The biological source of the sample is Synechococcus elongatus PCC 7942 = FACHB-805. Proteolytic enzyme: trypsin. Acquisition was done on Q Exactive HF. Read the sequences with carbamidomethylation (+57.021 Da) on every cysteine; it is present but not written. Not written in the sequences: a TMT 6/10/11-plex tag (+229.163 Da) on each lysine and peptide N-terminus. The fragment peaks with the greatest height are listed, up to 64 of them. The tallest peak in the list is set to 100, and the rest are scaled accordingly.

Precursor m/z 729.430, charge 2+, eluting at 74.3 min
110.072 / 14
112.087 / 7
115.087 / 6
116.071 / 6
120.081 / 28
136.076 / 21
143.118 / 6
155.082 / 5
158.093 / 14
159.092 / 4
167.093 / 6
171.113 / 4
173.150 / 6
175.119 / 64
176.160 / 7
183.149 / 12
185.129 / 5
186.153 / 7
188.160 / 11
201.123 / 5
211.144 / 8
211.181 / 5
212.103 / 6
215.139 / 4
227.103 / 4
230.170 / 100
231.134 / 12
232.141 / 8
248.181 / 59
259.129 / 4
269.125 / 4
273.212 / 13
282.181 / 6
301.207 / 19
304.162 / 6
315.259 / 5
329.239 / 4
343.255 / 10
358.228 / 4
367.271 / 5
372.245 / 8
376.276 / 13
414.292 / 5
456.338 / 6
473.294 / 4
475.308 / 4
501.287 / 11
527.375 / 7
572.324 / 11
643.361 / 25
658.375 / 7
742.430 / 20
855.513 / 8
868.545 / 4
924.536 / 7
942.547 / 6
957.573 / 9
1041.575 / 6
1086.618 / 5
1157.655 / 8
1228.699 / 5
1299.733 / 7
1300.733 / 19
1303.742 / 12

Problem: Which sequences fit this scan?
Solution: AAEAAVLSVLER
Confidence: 0.99

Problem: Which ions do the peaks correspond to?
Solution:
m/z 112.087: Imm-R-NH3
m/z 158.093: y1-NH3
m/z 175.119: y1
m/z 230.170: whole tag
m/z 273.212: a1
m/z 301.207: b1
m/z 304.162: y2
m/z 372.245: b2
m/z 473.294: a3
m/z 501.287: b3
m/z 572.324: b4
m/z 643.361: b5
m/z 742.430: b6
m/z 855.513: b7
m/z 924.536: b8-H2O
m/z 942.547: b8
m/z 957.573: y9
m/z 1086.618: y10
m/z 1157.655: y11

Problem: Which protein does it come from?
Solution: Inositol-1-monophosphatase (Synpcc7942_2582, Q31K07), residues 53 to 64.

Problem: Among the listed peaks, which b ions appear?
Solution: b1, b2, b3, b4, b5, b6, b7 and b8.